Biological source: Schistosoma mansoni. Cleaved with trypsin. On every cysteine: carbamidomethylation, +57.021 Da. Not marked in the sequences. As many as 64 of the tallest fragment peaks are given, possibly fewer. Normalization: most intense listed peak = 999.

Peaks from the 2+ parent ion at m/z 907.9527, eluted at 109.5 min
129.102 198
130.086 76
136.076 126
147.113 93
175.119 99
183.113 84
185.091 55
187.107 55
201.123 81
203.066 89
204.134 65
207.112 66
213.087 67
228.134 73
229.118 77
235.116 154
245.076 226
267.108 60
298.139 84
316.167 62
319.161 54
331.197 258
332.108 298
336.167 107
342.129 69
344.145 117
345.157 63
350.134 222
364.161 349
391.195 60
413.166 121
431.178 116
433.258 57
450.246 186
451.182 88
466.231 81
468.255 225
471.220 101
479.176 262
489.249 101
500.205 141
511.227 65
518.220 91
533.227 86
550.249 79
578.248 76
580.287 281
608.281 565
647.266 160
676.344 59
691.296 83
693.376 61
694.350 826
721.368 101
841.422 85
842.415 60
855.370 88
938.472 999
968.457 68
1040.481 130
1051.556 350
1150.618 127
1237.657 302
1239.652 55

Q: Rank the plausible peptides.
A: FSDEVSVIPFPEHPSK
Reliability: 0.99

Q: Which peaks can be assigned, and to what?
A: 129.102 y1-H2O, 130.086 y1-NH3, 147.113 y1, 185.091 int PS, 187.107 int VS, 201.123 int EV-CO, 203.066 int SD, 207.112 a2, 229.118 int EV, 235.116 int HP, 245.076 int DE, 267.108 int EH, 331.197 y3, 332.108 int SDE, 344.145 int DEV, 350.134 b3, 364.161 int PEH, 431.178 int SDEV, 450.246 y4-H2O, 451.182 a4, 468.255 y4, 471.220 int PFPE, 479.176 b4, 511.227 int FPEH, 550.249 a5, 578.248 b5, 608.281 int PFPEH, 647.266 b6-H2O, 676.344 y6-H2O, 694.350 y6, 841.422 y7, 938.472 y8, 1051.556 y9, 1150.618 y10, 1237.657 y11

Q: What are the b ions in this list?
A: b3, b4 and b5.

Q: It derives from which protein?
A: Leucine aminopeptidase 1 (D6BNU4), residues 54 to 69; it is shared, with other genes numbering 2.

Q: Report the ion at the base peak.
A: m/z: 938.472 | Ion: y8 | Description: the last 8 residues (PFPEHPSK), charge 1+